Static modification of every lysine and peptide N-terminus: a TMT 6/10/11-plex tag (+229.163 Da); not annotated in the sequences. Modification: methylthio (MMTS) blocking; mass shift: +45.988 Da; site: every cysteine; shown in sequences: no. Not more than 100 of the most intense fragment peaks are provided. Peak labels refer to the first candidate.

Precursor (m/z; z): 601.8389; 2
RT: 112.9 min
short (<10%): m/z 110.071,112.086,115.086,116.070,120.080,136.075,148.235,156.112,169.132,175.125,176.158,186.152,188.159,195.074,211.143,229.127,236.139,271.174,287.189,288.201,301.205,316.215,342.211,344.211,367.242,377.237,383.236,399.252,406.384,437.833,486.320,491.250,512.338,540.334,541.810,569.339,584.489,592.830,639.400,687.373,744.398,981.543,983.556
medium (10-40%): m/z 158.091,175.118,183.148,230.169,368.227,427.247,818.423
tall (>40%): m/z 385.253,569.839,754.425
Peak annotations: 385.253 = y_3 | 569.839 = precursor-CH4SO^2+ | 754.425 = b_6-CH4SO | 175.118 = y_1 | 230.169 = cleaved tag | 818.423 = b_6 | 183.148 = internal-PL-CO | 368.227 = y_3-NH3 | 427.247 = b_3-CH4SO | 158.091 = y_1-NH3 | 344.211 = b_2 | 211.143 = internal-PL | 271.174 = y_2-NH3 | 491.250 = b_3 | 367.242 = y_3-H2O | 592.830 = precursor-H2O^2+ | 639.400 = b_5-CH4SO | 287.189 = b_1 | 540.334 = b_4-CH4SO | 316.215 = a_2 | 112.086 = immonium R-NH3 | 288.201 = y_2
Candidate: GGM[Oxidation]IVDPLR [0.99]
Modified residues: oxidation on M3 | Formula: C49[13C]4H92N13[15N]O15S | Theoretical neutral mass: 1201.6692 Da | Mass error: -4.9 ppm | Matched intensity: 83% | Bond coverage: 6 of 8

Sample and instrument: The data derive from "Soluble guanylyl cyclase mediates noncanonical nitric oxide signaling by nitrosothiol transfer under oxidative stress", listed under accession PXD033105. Species listed for the study: Mus musculus and Rattus norvegicus. enzyme=trypsin. Instrument of acquisition: Q Exactive HF.